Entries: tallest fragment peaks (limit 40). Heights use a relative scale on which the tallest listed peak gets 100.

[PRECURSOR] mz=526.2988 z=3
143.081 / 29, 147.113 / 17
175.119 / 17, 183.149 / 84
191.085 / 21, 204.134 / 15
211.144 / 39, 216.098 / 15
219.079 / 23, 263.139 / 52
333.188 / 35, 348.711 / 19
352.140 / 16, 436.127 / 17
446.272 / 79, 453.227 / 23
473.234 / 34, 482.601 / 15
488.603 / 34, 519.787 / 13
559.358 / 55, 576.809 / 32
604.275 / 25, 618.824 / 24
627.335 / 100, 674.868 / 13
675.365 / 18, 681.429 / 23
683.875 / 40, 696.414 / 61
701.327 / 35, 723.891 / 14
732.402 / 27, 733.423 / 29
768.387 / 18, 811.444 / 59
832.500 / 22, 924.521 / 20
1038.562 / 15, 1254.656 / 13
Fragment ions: 175.12: y1 | 183.15: a2 | 211.14: b2 | 216.10: internal TN | 333.19: y3 | 348.71: y6(2+) | 446.27: y4 | 488.60: y13(3+) | 519.79: y9(2+) | 559.36: y5 | 576.81: y10(2+) | 618.82: y11-17(2+) | 627.34: y11(2+) | 674.87: y12-18(2+) | 675.37: y12-17(2+) | 683.88: y12(2+) | 696.41: y6 | 723.89: y13-17(2+) | 732.40: y13(2+) | 811.44: y7 | 924.52: y8 | 1038.56: y9
Best hit: IPLTNNLDHLLASR
Conf.: very strong
PTMs: none | Formula: C69H117N21O21 | Calculated monoisotopic mass: 1575.8733 Da | Intensity explained: 66% | From protein: HEAT repeat-containing protein 1 (Heatr1, M0R3U0) | Location: 386-399 | Taxon: Rattus norvegicus | Measured neutral mass: 1575.875 Da

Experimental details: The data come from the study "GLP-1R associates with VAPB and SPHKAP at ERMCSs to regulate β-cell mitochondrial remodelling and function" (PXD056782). The sample was taken from Rattus norvegicus. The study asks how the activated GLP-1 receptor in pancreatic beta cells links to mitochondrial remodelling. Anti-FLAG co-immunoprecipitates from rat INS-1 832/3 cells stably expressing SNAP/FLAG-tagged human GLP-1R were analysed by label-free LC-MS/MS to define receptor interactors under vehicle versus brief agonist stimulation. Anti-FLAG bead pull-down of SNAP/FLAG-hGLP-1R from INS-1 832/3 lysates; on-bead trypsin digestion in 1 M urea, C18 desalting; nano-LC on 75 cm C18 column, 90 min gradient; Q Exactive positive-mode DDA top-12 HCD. The sample: material: beta cell line (insulinoma cells); extract: anti-FLAG co-immunoprecipitate, on-bead tryptic digest. Enzymatic digestion was performed using trypsin. Data were collected with HCD fragmentation on Q Exactive.